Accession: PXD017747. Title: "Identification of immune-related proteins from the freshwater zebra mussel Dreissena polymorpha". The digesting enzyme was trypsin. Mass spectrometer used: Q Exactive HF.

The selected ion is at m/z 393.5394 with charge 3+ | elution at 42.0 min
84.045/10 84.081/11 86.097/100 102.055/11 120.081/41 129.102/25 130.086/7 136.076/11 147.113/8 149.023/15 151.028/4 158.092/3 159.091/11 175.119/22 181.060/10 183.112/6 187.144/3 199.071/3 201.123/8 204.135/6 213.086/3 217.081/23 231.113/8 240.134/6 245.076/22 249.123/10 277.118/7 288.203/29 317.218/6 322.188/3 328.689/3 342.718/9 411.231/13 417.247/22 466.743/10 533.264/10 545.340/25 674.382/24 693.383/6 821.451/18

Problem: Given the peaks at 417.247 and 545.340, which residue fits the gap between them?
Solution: Subtraction gives 128.093, which matches the residue mass of lysine (K) (128.095).

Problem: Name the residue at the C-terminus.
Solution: It is arginine (R).

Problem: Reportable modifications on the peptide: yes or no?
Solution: No, there is none to report.

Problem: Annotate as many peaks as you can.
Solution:
ion	m/z
imm(L/I)	86.097
imm(F)	120.081
y2	288.203
y4	545.340
y5	674.382
int DE-CO	217.081
y3	417.247
y1	175.119
int DE	245.076
y6	821.451
y6++	411.231
imm(K-NH3)	84.081
imm(E)	102.055
y7-H2O++	466.743
int EF-CO	249.123
imm(E-H2O)	84.045
y8++	533.264
a2	201.123
int EF	277.118
y5-H2O++	328.689
y1-NH3	158.092

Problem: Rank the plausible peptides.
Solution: LDEFEKELR
Match probability: 99%

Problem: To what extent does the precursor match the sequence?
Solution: Against the calculated m/z of 393.5399, the error is -1.3 ppm.